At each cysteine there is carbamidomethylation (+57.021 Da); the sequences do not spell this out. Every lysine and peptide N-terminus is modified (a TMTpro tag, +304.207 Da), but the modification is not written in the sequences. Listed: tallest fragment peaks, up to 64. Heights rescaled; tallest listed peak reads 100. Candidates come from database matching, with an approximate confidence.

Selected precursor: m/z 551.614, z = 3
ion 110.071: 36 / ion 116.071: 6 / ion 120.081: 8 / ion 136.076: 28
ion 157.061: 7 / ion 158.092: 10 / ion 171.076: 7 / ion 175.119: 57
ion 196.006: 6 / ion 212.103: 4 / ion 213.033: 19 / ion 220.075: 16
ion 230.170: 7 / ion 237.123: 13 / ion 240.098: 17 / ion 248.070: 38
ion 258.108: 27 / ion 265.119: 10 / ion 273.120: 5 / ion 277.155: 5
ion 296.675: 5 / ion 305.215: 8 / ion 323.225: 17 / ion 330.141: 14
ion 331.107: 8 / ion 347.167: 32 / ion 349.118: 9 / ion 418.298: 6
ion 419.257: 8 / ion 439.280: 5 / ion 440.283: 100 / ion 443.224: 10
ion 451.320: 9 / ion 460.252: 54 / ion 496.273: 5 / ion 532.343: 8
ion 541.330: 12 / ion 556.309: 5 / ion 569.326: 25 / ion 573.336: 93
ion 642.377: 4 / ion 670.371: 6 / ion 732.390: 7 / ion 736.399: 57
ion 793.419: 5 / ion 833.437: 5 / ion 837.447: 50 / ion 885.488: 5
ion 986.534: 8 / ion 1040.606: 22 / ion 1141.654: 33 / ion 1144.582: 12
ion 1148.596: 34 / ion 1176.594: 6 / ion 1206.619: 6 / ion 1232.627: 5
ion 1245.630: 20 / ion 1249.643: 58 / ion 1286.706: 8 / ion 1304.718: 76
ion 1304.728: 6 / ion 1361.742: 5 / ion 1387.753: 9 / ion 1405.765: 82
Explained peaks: immonium Y 136.076 | y1-NH3 158.092 | y1 175.119 | y2-NH3 273.120 | intact tag 305.215 | y3-NH3 330.141 | y3 347.167 | y4-NH3 443.224 | y4 460.252 | y5-NH3 556.309 | y5 573.336 | y6 736.399 | y7 837.447
Peptide call: SCTYTYLLGDR, probability 99%
PTMs: only the fixed ones
Molecular formula: C66[13C]7H114N16[15N]2O23S
Calculated mass: 1651.8200 Da
Cleavages seen: 6 of 10
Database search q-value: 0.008
Protein: Persulfide dioxygenase ETHE1, mitochondrial (Ethe1, A6J903)
Location: 33-43
Organism: Rattus norvegicus
Order taken from the database: S1-Y4, G9-D10

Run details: Material from Rattus norvegicus was analysed. Sample conditions: material: hippocampus; time: young adult (8 weeks old at start); tmt mix: ethanol gavage and water gavage rats; fraction: 6. The peptides result from digestion with trypsin. Tandem mass spectra were obtained on Q Exactive HF.